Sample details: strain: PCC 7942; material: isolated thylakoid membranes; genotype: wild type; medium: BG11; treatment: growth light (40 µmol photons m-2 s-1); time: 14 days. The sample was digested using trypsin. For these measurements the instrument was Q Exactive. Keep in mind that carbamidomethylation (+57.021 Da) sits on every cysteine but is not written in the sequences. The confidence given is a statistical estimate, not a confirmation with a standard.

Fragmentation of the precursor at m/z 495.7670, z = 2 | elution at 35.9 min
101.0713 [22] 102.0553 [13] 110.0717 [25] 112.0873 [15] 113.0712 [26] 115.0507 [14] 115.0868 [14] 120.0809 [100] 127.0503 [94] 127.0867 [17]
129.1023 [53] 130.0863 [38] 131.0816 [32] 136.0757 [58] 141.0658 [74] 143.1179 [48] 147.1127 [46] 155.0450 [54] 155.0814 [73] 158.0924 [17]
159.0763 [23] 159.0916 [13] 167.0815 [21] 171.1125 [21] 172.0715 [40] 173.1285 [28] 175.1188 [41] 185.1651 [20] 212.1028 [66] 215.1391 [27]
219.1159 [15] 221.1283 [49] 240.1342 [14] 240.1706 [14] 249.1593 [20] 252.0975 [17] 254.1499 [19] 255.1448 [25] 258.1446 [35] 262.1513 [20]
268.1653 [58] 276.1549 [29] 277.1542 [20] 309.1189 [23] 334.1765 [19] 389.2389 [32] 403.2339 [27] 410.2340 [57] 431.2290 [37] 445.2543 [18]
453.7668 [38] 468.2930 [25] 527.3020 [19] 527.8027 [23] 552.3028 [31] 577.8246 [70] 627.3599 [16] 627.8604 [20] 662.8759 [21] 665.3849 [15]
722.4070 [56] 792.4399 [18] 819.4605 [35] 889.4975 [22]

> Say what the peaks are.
{"147.1127": "y1", "276.1549": "y2", "389.2389": "y3", "552.3028": "y4", "665.3849": "y5", "722.4070": "y6", "819.4605": "y7", "410.2340": "y7^2", "172.0715": "b2", "129.1023": "y1-18", "130.0863": "y1-17", "258.1446": "y2-18", "155.0450": "b2-17", "252.0975": "b3-17", "309.1189": "b4-17", "268.1653": "int. PGL", "334.1765": "int. GLY", "431.2290": "int. PGLY", "102.0553": "imm. E", "136.0757": "imm. Y"}

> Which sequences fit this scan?
GNPGLYLEK
Certainty: 0.99